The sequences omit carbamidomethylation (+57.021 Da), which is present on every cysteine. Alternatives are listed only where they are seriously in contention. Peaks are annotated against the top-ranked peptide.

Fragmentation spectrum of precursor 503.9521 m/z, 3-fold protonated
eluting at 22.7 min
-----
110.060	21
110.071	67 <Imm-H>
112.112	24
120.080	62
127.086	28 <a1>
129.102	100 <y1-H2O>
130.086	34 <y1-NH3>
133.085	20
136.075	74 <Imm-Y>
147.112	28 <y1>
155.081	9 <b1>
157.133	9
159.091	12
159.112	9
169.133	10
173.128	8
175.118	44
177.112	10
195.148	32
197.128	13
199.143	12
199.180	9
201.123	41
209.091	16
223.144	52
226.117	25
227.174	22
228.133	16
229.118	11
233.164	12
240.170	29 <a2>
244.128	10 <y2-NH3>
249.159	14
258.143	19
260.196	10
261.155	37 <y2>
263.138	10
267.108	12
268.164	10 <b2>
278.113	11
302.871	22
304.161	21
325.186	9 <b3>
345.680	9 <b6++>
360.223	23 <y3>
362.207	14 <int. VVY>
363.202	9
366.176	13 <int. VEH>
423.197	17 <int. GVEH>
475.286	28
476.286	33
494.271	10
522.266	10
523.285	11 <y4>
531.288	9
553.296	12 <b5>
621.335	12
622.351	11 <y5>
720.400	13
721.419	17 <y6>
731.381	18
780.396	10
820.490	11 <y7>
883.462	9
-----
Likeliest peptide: (+26.02)-QIGVEHVVVYVNK, probability 0.90
Calculated monoisotopic mass: 1508.8351 Da
Mass error: -0.4 ppm
Intensity explained: 43%
Bond coverage: 11 of 12
Source protein: Elongation factor Tu, mitochondrial (Tufm, Q8BFR5)
Taxon: Mus musculus
Neutral mass: 1508.834 Da

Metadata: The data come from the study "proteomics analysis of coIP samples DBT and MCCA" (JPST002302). In terms of species, the sample is from Mus musculus. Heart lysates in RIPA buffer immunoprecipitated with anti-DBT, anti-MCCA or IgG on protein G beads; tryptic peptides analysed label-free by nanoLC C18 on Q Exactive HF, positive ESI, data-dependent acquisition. Conditions of this sample: genotype: wild type; treatment: anti-MCCA antibody pull-down. The digest was prepared with trypsin. Acquired with HCD fragmentation.